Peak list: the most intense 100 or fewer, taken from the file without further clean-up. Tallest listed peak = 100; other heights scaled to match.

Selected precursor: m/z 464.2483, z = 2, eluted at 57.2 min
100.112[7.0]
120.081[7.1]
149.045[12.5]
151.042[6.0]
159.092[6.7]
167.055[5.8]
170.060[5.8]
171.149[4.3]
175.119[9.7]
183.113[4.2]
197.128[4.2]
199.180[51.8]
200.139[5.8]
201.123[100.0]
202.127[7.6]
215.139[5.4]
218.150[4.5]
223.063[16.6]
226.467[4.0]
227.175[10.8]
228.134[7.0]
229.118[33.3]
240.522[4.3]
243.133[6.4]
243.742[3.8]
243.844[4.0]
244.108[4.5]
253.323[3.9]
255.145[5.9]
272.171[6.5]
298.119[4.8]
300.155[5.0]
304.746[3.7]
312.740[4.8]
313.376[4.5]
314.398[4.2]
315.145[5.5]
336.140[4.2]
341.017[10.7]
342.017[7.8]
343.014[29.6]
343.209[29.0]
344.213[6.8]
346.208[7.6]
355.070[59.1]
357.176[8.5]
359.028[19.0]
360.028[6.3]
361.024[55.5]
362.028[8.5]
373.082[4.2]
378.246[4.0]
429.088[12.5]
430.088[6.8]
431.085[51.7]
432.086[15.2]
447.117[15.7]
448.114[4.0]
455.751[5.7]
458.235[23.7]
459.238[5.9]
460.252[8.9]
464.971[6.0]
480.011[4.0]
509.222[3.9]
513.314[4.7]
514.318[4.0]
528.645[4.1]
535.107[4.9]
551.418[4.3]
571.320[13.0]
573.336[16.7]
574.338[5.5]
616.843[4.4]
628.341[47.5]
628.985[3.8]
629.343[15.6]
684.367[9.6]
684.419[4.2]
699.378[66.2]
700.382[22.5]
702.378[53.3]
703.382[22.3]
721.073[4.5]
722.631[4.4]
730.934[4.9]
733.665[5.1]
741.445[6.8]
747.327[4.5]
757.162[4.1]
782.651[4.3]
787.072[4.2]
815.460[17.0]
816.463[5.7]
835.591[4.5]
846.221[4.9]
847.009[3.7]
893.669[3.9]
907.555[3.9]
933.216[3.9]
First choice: DLAGLDAPR 99%
Chemical formula: C39H66N12O14
Calculated monoisotopic mass: 926.4821 Da
Bonds covered: 7 of 8
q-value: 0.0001
Protein match: C2 domain-containing protein (CHLRE_12g498950v5, A8JGI8)
Residues: 144-152
Neutral mass: 926.482 Da
Annotated peaks:
175.119	y1
272.171	y2
343.209	y3
458.235	y4
571.320	y5
628.341	y6
699.378	y7
229.118	b2
300.155	b3
357.176	b4
255.145	y2-17
201.123	a2
202.127	a2 13C
344.213	y3 13C
459.238	y4 13C
629.343	y6 13C
700.382	y7 13C

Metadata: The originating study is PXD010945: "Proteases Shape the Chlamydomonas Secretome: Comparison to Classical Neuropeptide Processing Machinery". Biological source: Chlamydomonas reinhardtii. Sample conditions: material: soluble secretome of mating gametes; extract: SDS-PAGE gel slice, tryptic digest. Proteins were proteolysed with trypsin. Spectrometer: Orbitrap Fusion.